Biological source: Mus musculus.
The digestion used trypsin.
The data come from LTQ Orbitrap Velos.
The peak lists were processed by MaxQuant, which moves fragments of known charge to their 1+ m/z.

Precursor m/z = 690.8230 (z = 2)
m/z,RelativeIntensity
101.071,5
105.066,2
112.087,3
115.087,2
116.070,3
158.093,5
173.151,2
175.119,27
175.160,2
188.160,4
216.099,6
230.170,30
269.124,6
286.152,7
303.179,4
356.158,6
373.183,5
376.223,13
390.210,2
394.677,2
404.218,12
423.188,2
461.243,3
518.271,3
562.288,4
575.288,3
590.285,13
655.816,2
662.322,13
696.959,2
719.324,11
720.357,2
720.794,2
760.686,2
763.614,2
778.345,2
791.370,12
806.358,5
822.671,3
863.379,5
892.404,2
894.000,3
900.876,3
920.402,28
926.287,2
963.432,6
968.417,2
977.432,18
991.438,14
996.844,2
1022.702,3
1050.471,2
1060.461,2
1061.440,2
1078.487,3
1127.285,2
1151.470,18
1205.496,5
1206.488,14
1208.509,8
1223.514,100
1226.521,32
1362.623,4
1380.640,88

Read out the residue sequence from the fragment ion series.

Charge 2+ and m/z 690.8230 put the neutral mass of the precursor at 1379.631 Da.

y ladder (C-terminus first), start = water + proton (19.018):
y1 175.119: +156.101 = R
y2 303.179: +128.060 = Q
y3 390.210: +87.031 = S
y? 518.271: +128.061 = a gap, perhaps Q, or A + G
y? 575.288: +57.017 = G
y? 662.322: +87.034 = S
y? 791.370: +129.048 = E
y? 977.432: +186.062 = a gap, perhaps W, or A + D, or E + G
From: last y ion; to: whole peptide (MH+); difference: 403.21 = C(+71.04) with the terminal +229.16

b fragments, read from the N-terminus, starting with one proton (1.007):
b1 404.218: +403.211 = C(+71.04) with the terminal +229.16
b2 461.243: +57.025 = G
b3 590.285: +129.042 = E
b4 719.324: +129.039 = E
b5 806.358: +87.034 = S
b6 863.379: +57.021 = G
b7 920.402: +57.023 = G
b8 991.438: +71.036 = A
b9 1078.487: +87.049 = S
MH+ minus water minus the last b ion: 284.14 = a gap, perhaps F + H, or Q + R

With a calculated mass of 1379.630 Da, [+229.1629]-C[+71.0371]GEESGGASQR is the matched peptide.

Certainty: 99%
Identified fragments: parent at 1380.640, whole tag at 230.170, b_7 at 920.402, y_1 at 175.119, y_10 at 977.432, b_8 at 991.438, a_1 at 376.223, y_7 at 662.322, b_3 at 590.285, y_8 at 791.370, b_1 at 404.218, b_4 at 719.324, y_2-NH3 at 286.152, internal-GAS at 216.099, y_1-NH3 at 158.093, immonium Q at 101.071, b_6 at 863.379, b_5 at 806.358, y_3-NH3 at 373.183, a_3 at 562.288, y_2 at 303.179, b_2 at 461.243, y_6 at 575.288, y_5 at 518.271, immonium R-NH3 at 112.087, b_9 at 1078.487, a_9 at 1050.471, a_7 at 892.404, b_9-H2O at 1060.461, y_3 at 390.210